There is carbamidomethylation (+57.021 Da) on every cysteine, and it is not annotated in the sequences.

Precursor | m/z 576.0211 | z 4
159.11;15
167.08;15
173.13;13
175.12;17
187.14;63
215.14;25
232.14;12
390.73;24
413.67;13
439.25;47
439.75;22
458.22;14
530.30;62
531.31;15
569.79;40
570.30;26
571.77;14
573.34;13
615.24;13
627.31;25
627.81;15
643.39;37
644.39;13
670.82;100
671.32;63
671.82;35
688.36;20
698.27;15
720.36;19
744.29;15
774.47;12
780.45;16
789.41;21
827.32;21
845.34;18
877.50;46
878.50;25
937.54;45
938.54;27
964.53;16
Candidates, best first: none found
Observed mass: 2300.055 Da

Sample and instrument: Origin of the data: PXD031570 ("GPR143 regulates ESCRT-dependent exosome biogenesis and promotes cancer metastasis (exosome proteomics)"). Organism: Homo sapiens. Sample conditions: strain: MCF7; material: exosomes. Mass spectrometer used: Q Exactive. The fragment scans are low resolution (about ±0.5 m/z).